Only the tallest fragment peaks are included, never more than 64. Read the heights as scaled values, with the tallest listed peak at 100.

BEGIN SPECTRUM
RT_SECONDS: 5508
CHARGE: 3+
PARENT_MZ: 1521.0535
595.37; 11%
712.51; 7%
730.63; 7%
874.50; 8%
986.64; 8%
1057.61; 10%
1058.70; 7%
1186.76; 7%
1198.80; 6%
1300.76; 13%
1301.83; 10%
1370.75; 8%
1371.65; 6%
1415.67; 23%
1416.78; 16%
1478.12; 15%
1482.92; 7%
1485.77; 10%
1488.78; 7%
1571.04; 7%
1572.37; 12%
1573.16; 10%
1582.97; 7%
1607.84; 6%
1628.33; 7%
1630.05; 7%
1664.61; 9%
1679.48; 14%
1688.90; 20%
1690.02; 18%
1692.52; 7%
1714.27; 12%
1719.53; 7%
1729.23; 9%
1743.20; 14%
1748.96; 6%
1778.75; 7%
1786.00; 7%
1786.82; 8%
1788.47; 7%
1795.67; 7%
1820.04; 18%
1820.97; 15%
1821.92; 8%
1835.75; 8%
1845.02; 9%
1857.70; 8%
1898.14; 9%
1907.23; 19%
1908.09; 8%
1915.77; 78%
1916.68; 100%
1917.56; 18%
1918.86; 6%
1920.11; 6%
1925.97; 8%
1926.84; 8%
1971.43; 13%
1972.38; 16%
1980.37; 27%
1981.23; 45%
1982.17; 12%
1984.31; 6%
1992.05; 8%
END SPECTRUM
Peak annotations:
m/z 595.37: y4
m/z 986.64: y7
m/z 1057.61: y8
m/z 1186.76: y9
m/z 1300.76: y10
m/z 1415.67: y11
m/z 1688.90: y13
m/z 1820.04: y14
m/z 1918.86: y15
m/z 1478.12: y24++
m/z 1729.23: y29++
m/z 1786.00: y30++
m/z 1915.77: y32++
m/z 1980.37: y33++
m/z 730.63: b7
m/z 1743.20: b16
m/z 1984.31: b18
m/z 1925.97: b34++
m/z 1907.23: y32-H2O++
m/z 712.51: b7-H2O
m/z 1488.78: b14-H2O
m/z 1058.70: y8 iso1
m/z 1301.83: y10 iso1
m/z 1416.78: y11 iso1
m/z 1690.02: y13 iso1
m/z 1820.97: y14 iso1
Best hit: VSDTVVEPYNTTLSVHQLVEN[Deamidated]ADEVMC[Carbamidomethyl]IDNEALYDIC[Carbamidomethyl]FR picked at isotope +1
Confidence in the match: possible
Other possibilities: VSDTVVEPYNTTLSVHQ[Deamidated]LVENADEVMC[Carbamidomethyl]IDNEALYDIC[Carbamidomethyl]FR picked at isotope +1 (unlikely); VSDTVVEPYNTTLSVHQLVENADEVMC[Carbamidomethyl]IDN[Deamidated]EALYDIC[Carbamidomethyl]FR picked at isotope +1 (unlikely)
Measured neutral mass: 4560.139 Da (M+1 peak)

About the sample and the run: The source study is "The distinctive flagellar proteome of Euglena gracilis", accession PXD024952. The specimen is from Euglena gracilis. Recorded for this sample: strain: Z1; medium: Hutner's medium; material: flagellar fraction. Digestion protease: trypsin. The spectra come from LTQ Orbitrap Velos, and fragmentation was by CID. MS2 resolution: low (0.5 m/z tolerance).